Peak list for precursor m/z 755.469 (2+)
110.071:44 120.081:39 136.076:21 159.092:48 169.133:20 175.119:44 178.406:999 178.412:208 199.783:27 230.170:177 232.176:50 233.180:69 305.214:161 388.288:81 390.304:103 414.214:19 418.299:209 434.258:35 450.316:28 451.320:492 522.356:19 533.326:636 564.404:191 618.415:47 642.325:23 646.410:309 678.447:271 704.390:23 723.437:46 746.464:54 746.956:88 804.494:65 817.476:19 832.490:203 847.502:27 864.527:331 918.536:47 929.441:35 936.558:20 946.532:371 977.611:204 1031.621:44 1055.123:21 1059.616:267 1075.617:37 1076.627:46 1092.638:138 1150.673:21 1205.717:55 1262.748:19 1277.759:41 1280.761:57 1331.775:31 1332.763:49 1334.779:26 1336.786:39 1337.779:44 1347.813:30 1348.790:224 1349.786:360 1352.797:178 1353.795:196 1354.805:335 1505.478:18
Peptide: [+304.2071]-LDIWNIK[+304.2071]
Probability: 0.99
PTMs: a TMTpro tag on the N-terminus and a TMTpro tag on K7
Chemical formula: C59[13C]14H118N12[15N]4O17
Matched intensity: 54%
Bonds covered: 6 of 6
Protein: Nesprin-2 (SYNE2, Q8WXH0)
Protein positions: 502-508
Taxon: Homo sapiens
Measured neutral mass: 1508.923 Da
Stretches of unproven order: none
Interpreted peaks: imm W 159.09, intact tag 305.21, a1 390.30, int(IWN) 414.21, b1 418.30, y1 451.32, b2 533.33, y2 564.40, a3 618.42, b3 646.41, y3 678.45, parent-H2O²⁺ 746.46, parent-NH3²⁺ 746.96, a4 804.49, b4 832.49, y4-NH3 847.50, y4 864.53, a5 918.54, b5 946.53, y5 977.61, a6 1031.62, b6 1059.62, y6-NH3 1075.62, y6-NH3 M+1 1076.63, y6 1092.64

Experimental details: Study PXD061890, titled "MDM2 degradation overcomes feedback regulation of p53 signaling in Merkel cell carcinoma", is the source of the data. The sample was taken from Homo sapiens. The enzyme used for digestion was trypsin. The mass spectrometer used was Orbitrap Fusion Lumos, with HCD as the fragmentation method.